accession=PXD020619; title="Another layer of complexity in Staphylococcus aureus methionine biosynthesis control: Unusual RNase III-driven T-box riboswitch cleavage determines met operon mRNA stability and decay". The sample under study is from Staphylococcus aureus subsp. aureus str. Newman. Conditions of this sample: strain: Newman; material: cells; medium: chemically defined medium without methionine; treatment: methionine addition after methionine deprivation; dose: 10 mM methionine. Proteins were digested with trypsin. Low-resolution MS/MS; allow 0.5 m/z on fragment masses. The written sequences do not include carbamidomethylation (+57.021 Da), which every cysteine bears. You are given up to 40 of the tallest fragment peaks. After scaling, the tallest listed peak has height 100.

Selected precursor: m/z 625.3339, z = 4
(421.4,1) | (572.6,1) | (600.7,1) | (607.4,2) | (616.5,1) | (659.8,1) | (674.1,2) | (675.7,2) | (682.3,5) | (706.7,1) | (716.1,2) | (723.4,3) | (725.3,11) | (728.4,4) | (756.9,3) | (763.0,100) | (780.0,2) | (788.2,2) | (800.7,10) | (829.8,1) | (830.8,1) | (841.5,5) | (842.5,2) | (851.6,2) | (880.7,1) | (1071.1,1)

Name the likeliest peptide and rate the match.
VLLESLLRQEDDFVITDDHIK
Posterior probability: 0.99

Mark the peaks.
682.3 y17+++ | 725.3 y18+++ | 728.4 y6+ | 763.0 y19+++ | 780.0 b13++ | 788.2 y13++ | 800.7 y20+++ | 841.5 y7+ | 842.5 y7+ iso1

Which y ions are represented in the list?
y6, y7, y13, y17, y18, y19 and y20.

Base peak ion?
The m/z 763.0 peak is y19+++, meaning the last 19 residues (LESLLRQEDDFVITDDHIK), charge 3+.

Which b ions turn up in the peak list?
b13.